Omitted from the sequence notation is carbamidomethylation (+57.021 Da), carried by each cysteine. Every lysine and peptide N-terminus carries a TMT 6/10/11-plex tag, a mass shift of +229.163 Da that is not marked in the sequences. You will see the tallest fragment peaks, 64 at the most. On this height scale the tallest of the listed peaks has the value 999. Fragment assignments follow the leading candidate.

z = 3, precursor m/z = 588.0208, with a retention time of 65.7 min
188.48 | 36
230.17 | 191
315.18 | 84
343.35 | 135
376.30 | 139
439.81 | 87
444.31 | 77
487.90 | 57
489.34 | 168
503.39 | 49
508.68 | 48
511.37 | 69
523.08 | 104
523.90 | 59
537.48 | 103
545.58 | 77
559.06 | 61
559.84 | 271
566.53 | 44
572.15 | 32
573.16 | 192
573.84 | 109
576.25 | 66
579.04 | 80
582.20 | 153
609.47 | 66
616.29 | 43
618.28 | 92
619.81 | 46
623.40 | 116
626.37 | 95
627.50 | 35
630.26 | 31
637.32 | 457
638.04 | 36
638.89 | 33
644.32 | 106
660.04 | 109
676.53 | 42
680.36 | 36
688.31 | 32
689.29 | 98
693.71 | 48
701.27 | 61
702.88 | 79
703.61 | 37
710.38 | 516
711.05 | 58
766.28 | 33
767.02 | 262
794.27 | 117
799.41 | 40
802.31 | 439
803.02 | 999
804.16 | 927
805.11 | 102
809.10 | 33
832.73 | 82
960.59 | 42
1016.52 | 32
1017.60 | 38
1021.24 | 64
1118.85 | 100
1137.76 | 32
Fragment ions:
376.30 → y1
489.34 → y2
511.37 → y7++
1118.85 → y8
559.84 → y8++
609.47 → y9++
660.04 → y10++
710.38 → y11++
343.35 → b1
444.31 → b2
644.32 → b4
637.32 → b10++
623.40 → y3-NH3
626.37 → b4-H2O
315.18 → a1
582.20 → precursor-H2O+++
627.50 → b4-H2O isotope
Leading candidate: LTTVPPNVAELK and a sodium ion in place of a proton (+21.982 Da), position not fixed by the fragments
ID confidence: 0.90
From protein: Ras suppressor protein 1 (Rsu1, Q01730) | Taxon: Mus musculus

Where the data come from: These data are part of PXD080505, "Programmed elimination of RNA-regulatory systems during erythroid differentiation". Organisms in this study: Homo sapiens and Mus musculus. Sorted reticulocytes lysed in urea, reduced/alkylated, chloroform-methanol precipitated, Trypsin/LysC digested, TMT labeled, pooled, basic pH reversed-phase fractionated (12 fractions), nanoLC on Accucore C18, Orbitrap Lumos/Ascend with FAIMS in SPS-MS3 mode. Experimental condition: material: sorted blood reticulocytes; method: TMT multiplexed, SPS-MS3 with FAIMS; fraction: BPRP fraction 01. Protease: trypsin. Dissociation method: CID. The fragment scans are low resolution (about ±0.5 m/z).